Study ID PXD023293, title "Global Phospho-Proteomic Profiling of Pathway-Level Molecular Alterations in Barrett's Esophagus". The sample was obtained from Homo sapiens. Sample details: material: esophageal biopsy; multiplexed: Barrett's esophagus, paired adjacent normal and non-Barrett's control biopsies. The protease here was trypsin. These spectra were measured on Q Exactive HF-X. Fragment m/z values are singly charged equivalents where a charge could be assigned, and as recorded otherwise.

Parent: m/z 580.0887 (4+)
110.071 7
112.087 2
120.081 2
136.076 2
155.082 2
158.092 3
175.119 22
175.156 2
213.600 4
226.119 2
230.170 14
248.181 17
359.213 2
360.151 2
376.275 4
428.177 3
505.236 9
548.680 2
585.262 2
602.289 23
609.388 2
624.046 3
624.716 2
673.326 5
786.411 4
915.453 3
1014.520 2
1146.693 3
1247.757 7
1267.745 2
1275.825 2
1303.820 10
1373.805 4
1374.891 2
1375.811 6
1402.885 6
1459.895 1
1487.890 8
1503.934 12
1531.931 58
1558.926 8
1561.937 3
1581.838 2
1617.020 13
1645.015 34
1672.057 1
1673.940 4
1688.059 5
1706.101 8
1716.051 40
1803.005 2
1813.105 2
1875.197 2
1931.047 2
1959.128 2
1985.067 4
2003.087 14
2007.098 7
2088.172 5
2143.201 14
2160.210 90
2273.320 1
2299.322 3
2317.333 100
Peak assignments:
112.087 → immonium R-NH3
158.092 → y1-NH3
175.119 → y1
226.119 → int. APG
230.170 → intact tag
359.213 → b1
360.151 → y3-NH3
428.177 → int. PGASD
505.236 → y5
585.262 → y6-NH3
602.289 → y6
624.046 → b11^3+
673.326 → y7
786.411 → y8
915.453 → y9
1014.520 → y10
1275.825 → a5
1303.820 → b5
1374.891 → a6
1402.885 → b6
1503.934 → a7
1531.931 → b7
1617.020 → a8
1645.015 → b8
1688.059 → a9
1716.051 → b9
1813.105 → b10
1959.128 → y14
2317.333 → p
Peptide: (tmt)-ETK(tmt)K(tmt)EVELAPGASDR - secure, 99%
Mods: a TMT 6/10/11-plex tag on the N-terminus, a TMT 6/10/11-plex tag on K3 and a TMT 6/10/11-plex tag on K4
Formula: C92[13C]12H176N23[15N]3O32
Calculated monoisotopic mass: 2316.3258 Da
Intensity explained: 61%
Cleavages seen: 9 of 14
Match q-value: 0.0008
Protein match: Protein-glutamine gamma-glutamyltransferase K (TGM1, P22735)
Species: Homo sapiens
Residues the ladder does not order: T2-E5, A12-D14